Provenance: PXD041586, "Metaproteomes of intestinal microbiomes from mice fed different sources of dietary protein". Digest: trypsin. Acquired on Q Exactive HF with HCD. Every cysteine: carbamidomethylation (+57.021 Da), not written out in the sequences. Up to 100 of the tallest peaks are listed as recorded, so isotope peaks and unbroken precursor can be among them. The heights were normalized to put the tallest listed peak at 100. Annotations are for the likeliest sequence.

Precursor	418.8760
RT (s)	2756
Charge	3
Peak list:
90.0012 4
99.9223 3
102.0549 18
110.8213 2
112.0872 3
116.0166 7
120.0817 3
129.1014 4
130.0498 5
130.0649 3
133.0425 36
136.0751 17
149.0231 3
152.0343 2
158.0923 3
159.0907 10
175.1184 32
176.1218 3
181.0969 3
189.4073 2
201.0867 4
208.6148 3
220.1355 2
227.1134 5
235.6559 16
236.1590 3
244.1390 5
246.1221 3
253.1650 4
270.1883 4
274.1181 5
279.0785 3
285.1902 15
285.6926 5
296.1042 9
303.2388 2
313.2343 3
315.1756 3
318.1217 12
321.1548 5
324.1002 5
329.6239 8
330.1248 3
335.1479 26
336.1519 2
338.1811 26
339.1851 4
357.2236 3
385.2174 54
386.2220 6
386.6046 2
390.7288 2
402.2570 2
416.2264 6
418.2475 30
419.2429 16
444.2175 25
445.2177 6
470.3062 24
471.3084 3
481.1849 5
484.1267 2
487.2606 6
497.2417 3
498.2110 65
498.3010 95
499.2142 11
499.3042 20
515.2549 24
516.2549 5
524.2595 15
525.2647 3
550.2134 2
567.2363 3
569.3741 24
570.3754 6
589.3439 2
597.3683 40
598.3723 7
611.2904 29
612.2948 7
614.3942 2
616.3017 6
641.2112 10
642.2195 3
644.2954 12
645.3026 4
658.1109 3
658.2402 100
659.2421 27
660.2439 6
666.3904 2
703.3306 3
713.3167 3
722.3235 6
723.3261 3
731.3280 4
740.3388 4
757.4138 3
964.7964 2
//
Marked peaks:
175.1184  y1 +R
335.1479  y2 +C
498.2110  y3 +Y
658.2402  y4 +C
329.6239  y4(2+)
270.1883  b2 +LR
385.2174  b3 +D
498.3010  b4 +L
597.3683  b5 +V
158.0923  y1-NH3
318.1217  y2-NH3
481.1849  y3-NH3
641.2112  y4-NH3
253.1650  b2-NH3
357.2236  a3
470.3062  a4
569.3741  a5
296.1042  int(CY-CO)
324.1002  int(CY)
484.1267  int(CYC)
112.0872  Imm-R-NH3
133.0425  Imm-C(cam)
136.0751  Imm-Y
176.1218  y1 iso1
330.1248  y4(2+) iso1
336.1519  y2 iso1
386.2220  b3 iso1
471.3084  a4 iso1
499.2142  y3 iso1
499.3042  b4 iso1
570.3754  a5 iso1
598.3723  b5 iso1
642.2195  y4-NH3 iso1
659.2421  y4 iso1
660.2439  y4 iso2
Likeliest peptide: LRDLVCYCR
How sure: high
Alternatives: none close
Modifications: only the fixed ones
Formula: C52H87N17O15S2
Monoisotopic mass: 1253.6009 Da
Error: +4.2 ppm
Explained intensity: 61%
Cleavages seen: 7 of 8
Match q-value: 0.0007
Measured neutral mass: 1253.606 Da
Termini: one end was not made by the enzyme
Residues the ladder does not order: L1-R2